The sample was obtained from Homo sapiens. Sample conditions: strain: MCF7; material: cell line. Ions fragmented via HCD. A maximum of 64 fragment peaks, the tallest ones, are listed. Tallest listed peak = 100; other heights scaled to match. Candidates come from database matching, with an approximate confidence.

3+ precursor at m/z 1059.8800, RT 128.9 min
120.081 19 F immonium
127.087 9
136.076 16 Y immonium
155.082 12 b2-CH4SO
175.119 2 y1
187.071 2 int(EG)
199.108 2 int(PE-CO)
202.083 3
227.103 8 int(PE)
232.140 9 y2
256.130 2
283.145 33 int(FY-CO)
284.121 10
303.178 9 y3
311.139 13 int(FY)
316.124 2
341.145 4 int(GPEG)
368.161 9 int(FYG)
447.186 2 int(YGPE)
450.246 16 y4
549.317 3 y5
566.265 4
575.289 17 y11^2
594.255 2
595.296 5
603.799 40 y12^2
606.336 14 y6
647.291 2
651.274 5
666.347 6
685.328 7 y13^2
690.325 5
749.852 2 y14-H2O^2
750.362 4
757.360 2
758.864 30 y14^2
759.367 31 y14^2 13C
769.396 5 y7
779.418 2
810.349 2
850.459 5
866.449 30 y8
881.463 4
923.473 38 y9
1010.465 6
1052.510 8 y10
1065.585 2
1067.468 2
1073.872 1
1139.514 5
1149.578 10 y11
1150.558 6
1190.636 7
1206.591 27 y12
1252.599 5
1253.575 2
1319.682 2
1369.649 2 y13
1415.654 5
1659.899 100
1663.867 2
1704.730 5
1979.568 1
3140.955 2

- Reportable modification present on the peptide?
  Yes (oxidation on M1).

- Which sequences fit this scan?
  M[+15.9949]AINGKVFDVTKGRKFYGPEGPYGVFAGR
Probability correct: 0.99
Probably co-isolated: NSNVDSSYLESLYQSC[+57.0215]PR [z=2] - b2 = 202.08, b3 = 316.12, y5 = 647.29, y9 = 1139.51, y10 = 1252.60, y11 = 1415.65